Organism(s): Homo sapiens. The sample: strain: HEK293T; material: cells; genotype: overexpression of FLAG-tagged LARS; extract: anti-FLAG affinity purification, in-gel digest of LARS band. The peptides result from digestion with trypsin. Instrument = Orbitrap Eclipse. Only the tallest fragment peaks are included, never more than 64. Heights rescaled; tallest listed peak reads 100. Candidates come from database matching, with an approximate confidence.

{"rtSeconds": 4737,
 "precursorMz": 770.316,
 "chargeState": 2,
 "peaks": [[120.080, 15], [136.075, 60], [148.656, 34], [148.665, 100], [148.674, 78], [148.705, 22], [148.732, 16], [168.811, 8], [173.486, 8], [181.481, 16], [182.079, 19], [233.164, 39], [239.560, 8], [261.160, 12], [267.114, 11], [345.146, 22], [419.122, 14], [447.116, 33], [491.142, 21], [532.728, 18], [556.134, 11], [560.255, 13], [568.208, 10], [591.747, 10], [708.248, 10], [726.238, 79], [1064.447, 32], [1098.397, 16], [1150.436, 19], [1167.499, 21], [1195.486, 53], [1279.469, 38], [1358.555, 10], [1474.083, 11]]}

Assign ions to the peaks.
182.079  y1
345.146  y2
1150.436  y8
1279.469  y9
261.160  b2
1064.447  b8
532.728  b8^2
1195.486  b9
1358.555  b10
233.164  a2
1167.499  a9
120.080  immonium F
136.075  immonium Y

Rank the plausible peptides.
LFEC(+57.02)DRDQMYY
Assignment confidence: confident, 99%

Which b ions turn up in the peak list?
b2, b8, b9 and b10.

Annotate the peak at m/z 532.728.
m/z 532.728 corresponds to b8^2, i.e. the first 8 residues (LFECDRDQ), charge 2+.

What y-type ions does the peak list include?
y1, y2, y8 and y9.

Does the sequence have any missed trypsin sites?
After R6; 1 in total.